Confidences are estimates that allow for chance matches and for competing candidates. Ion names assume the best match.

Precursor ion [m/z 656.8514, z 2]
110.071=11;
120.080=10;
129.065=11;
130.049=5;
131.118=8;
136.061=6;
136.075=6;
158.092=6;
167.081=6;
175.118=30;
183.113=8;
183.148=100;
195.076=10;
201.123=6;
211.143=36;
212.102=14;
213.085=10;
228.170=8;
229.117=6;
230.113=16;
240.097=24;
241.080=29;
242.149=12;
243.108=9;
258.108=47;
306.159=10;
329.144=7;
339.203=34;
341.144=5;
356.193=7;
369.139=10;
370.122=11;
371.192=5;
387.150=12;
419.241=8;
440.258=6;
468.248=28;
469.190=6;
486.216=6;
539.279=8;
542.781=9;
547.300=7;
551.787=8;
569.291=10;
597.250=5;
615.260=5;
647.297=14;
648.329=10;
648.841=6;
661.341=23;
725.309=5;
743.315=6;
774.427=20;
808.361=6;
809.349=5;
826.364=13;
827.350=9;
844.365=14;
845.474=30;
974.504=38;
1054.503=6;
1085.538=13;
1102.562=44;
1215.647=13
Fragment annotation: 175.118 = y1; 306.159 = y2; 419.241 = y3; 547.300 = y4; 661.341 = y5; 774.427 = y6; 974.504 = y8; 1102.562 = y9; 551.787 = y9^2+; 1215.647 = y10; 211.143 = b2; 339.203 = b3; 468.248 = b4; 539.279 = b5; 158.092 = y1-17; 1085.538 = y9-17; 542.781 = y9-18^2+; 183.148 = a2; 230.113 = internal QE-28; 240.097 = internal QE-18; 242.149 = internal LQ; 243.108 = internal NQ; 258.108 = internal QE; 329.144 = internal QEA; 356.193 = internal LNQ; 371.192 = internal LQE
Plausible peptides:
  PLQEALNQLMR, secure
Modifications: none
Molecular formula: C56H97N17O17S
Monoisotopic mass: 1311.6969 Da
Mass error: -6.6 ppm
Explained intensity: 62%
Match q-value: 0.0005
From protein: Bromodomain-containing protein 7 (BRD7, Q9NPI1)
Location: 135-145
Precursor neutral mass: 1311.688 Da
Cleavage: one end was not made by the enzyme

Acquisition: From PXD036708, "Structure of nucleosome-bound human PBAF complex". The specimen is from Homo sapiens. Conditions of this sample: strain: Expi293F; material: purified recombinant PBAF complex bound to acetylated nucleosome; treatment: DSS cross-linking with ADP-BeF3. The proteins were cleaved with trypsin. Fragmentation by HCD; spectra measured on Q Exactive.